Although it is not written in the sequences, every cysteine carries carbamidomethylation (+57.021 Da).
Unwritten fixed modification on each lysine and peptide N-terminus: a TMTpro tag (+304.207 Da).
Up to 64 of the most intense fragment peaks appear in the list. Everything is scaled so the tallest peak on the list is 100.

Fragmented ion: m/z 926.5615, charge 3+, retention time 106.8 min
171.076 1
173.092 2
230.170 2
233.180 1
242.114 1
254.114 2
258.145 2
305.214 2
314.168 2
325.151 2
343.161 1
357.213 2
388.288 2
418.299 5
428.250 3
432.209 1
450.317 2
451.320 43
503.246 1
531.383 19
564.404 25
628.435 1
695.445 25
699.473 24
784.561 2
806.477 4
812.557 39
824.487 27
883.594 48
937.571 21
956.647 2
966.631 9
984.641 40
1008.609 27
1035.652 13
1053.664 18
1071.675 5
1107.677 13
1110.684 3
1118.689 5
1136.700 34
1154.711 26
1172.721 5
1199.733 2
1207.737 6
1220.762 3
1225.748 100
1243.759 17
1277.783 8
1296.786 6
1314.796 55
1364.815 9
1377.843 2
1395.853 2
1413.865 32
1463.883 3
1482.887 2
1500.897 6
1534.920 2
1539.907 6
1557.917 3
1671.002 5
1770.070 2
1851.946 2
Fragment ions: 173.092 (internal AT); 258.145 (internal AVS); 305.214 (tag ion); 357.213 (internal AIAT); 418.299 (b1); 451.320 (y1); 531.383 (b2); 564.404 (y2); 628.435 (b3); 695.445 (y3); 699.473 (b4); 784.561 (a5); 806.477 (y4-H2O); 812.557 (b5); 824.487 (y4); 883.594 (b6); 937.571 (y5); 956.647 (a7); 966.631 (b7-H2O); 984.641 (b7); 1008.609 (y6); 1053.664 (b8-H2O); 1071.675 (b8); 1107.677 (y7); 1154.711 (b9-H2O); 1172.721 (b9); 1220.762 (y8); 1225.748 (b10-H2O); 1243.759 (b10); 1277.783 (y9); 1296.786 (b11-H2O); 1314.796 (b11); 1364.815 (y10); 1395.853 (b12-H2O); 1413.865 (b12); 1463.883 (y11); 1482.887 (b13-H2O); 1500.897 (b13); 1534.920 (y12); 1539.907 (b14-H2O); 1557.917 (b14); 1671.002 (b15); 1770.070 (b16)
Ranked matches:
1) IIPAIATSTAAVSGLVALEMIK (very high, 99%)
Modified residues: only the fixed ones | Calculated mass: 2776.6633 Da | Intensity explained: 89% | Cleavages seen: 21 of 21 | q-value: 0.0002 | Protein's organism: Rattus norvegicus | Measured neutral mass: 2776.663 Da

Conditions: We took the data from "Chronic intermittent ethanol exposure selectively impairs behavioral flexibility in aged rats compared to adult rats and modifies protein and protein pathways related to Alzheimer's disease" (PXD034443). The sample is from Rattus norvegicus. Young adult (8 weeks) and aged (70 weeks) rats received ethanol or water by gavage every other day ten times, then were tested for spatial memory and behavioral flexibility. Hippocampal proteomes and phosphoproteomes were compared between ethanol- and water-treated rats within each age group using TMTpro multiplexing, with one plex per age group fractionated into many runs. Cleaved with trypsin. Measured on Q Exactive HF.